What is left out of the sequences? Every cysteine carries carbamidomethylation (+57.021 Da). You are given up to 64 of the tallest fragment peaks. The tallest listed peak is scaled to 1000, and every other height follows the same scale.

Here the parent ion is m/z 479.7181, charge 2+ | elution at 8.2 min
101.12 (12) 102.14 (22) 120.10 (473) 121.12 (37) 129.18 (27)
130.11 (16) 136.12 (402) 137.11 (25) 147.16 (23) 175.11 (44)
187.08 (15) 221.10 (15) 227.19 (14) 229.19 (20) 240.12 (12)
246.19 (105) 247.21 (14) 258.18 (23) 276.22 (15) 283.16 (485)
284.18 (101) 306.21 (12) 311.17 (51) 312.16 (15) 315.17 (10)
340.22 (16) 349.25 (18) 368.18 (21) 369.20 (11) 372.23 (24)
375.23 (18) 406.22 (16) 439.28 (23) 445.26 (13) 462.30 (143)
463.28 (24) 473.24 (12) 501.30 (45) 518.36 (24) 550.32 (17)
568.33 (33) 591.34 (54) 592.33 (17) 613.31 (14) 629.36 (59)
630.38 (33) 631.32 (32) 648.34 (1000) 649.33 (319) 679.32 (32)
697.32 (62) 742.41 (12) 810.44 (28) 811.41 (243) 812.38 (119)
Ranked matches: {"FYGESEAR": 0.99}
Modifications: none; Formula: C42H59N11O15; Theoretical neutral mass: 957.4192 Da; Mass error: +2.5 ppm; Backbone bonds with an ion: 6 of 7; Precursor neutral mass: 957.422 Da; Order taken from the database: S5-E6
Annotated peaks: 648.34 [y6], 283.16 [a2], 136.12 [Y immonium], 649.33 [y6 isotope], 811.41 [y7], 462.30 [y4], 812.38 [y7 isotope], 246.19 [y2], 591.34 [y5], 311.17 [b2], 175.11 [y1], 463.28 [y4 isotope], 368.18 [b3], 229.19 [y2-NH3], 592.33 [y5 isotope]

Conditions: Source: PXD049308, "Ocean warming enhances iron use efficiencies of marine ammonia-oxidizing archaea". Taxon: Nitrosopumilus maritimus SCM1. Sample details: strain: SCM1; material: whole cells; medium: trace metal clean medium with 1 mM ammonia. Digestion enzyme: trypsin. Data acquired on Orbitrap Fusion. MS2 resolution: low (0.5 m/z tolerance).